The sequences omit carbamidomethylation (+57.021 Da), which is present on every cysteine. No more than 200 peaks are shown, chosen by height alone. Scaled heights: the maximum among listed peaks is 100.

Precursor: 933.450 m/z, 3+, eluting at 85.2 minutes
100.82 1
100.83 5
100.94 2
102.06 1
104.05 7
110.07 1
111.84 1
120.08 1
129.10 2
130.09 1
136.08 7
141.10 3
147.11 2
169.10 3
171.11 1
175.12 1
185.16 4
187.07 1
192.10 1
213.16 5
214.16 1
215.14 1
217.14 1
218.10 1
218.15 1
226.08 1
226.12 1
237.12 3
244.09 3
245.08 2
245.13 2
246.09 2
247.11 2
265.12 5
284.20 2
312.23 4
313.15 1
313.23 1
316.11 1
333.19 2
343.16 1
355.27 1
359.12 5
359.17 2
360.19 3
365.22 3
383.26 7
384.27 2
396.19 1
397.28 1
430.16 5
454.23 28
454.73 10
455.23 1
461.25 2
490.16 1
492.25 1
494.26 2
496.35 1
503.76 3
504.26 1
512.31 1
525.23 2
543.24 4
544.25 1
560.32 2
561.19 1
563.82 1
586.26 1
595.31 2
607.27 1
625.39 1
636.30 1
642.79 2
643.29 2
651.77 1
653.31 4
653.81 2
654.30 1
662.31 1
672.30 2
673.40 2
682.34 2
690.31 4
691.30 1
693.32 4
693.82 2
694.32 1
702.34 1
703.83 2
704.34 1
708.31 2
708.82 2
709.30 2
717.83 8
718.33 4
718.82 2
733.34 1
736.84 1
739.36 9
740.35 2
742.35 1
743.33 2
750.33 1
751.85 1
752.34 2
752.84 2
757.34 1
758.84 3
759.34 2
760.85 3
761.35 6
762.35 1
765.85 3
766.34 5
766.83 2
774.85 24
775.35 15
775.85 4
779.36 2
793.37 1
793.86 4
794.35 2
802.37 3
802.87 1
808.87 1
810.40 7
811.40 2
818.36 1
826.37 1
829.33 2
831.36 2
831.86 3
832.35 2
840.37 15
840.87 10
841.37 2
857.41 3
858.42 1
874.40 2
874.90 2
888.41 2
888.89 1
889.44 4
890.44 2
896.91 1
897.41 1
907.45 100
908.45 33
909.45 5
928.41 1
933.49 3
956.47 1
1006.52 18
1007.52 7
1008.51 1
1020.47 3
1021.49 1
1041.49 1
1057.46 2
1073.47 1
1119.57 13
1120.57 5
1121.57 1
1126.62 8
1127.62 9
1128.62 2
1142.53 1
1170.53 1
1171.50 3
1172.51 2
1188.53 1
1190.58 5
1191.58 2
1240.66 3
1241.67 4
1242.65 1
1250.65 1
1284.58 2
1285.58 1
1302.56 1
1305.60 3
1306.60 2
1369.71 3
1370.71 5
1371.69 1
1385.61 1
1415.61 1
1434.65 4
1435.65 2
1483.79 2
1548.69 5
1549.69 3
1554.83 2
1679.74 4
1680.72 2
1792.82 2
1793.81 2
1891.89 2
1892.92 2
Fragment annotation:
- 102.06: imm. E
- 104.05: imm. M
- 110.07: imm. H
- 120.08: imm. F
- 129.10: y1-H2O
- 130.09: y1-NH3
- 136.08: imm. Y
- 141.10: int PA-CO
- 147.11: y1
- 169.10: int PA
- 171.11: int VA
- 185.16: int LV-CO
- 187.07: int AD
- 213.16: int LV
- 214.16: int LV isotope
- 215.14: int TI
- 217.14: int ML-CO
- 218.10: int NM-CO
- 218.15: y2
- 226.08: int EN-H2O
- 226.12: int PAG
- 237.12: a2
- 244.09: int EN
- 245.08: int DE
- 245.13: int ML
- 246.09: int NM
- 247.11: b2-H2O
- 265.12: b2
- 313.15: int PAGS
- 316.11: int ADE
- 343.16: int IND
- 359.12: int DEN
- 359.17: int NML
- 360.19: b3-H2O
- 365.22: y3
- 430.16: int ADEN
- 454.23: y9 2+
- 454.73: y9 2+ isotope
- 455.23: y9 2+ 2nd isotope
- 490.16: int DENM
- 492.25: b4
- 494.26: y4
- 503.76: y10 2+
- 504.26: y10 2+ isotope
- 543.24: int PAGSTE
- 544.25: int PAGSTE isotope
- 595.31: y5
- 607.27: b5
- 653.31: b11 2+
- 653.81: b11 2+ isotope
- 682.34: y6
- 702.34: b6-H2O
- 717.83: b12 2+
- 718.33: b12 2+ isotope
- 718.82: b12 2+ 2nd isotope
- 739.36: y7
- 765.85: b13-H2O 2+
- 766.34: b13-NH3 2+
- 766.83: b13-NH3 2+ isotope
- 774.85: b13 2+
- 775.35: b13 2+ isotope
- 775.85: b13 2+ 2nd isotope
- 793.37: y8-NH3
- 810.40: y8
- 811.40: y8 isotope
- 831.36: b14-H2O 2+
- 831.86: b14-NH3 2+
- 832.35: b14-NH3 2+ isotope
- 840.37: b14 2+
- 840.87: b14 2+ isotope
- 841.37: b14 2+ 2nd isotope
- 857.41: b7
- 858.42: b7 isotope
- 888.41: b15-NH3 2+
- 889.44: y9-H2O
- 890.44: y9-H2O isotope
- 896.91: b15 2+
- 897.41: b15 2+ isotope
- 907.45: y9
- 908.45: y9 isotope
- 909.45: y9 2nd isotope
- 1006.52: y10
- 1007.52: y10 isotope
- 1020.47: b8
- 1190.58: b10
- 1191.58: b10 isotope
- 1250.65: y12
- 1305.60: b11
- 1306.60: b11 isotope
- 1434.65: b12
- 1435.65: b12 isotope
- 1548.69: b13
- 1549.69: b13 isotope
- 1679.74: b14
- 1792.82: b15
- 1793.81: b15 isotope
- 1891.89: b16
Call: YTINDIHYVADENMLVPAGSTEFAK (0.99)
Modified residues: none | Formula: C125H188N30O41S | Calculated monoisotopic mass: 2797.3269 Da | Matched intensity: 69% | Backbone bonds with an ion: 20 of 24 | Protein match: L-threonate dehydrogenase (AXG93_4888s1040, A0A176VKK1)

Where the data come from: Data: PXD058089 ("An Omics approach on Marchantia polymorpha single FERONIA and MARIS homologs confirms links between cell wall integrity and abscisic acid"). Species: Marchantia polymorpha. Digestion protease: trypsin. The spectra come from Q Exactive Plus, and fragmentation was by HCD.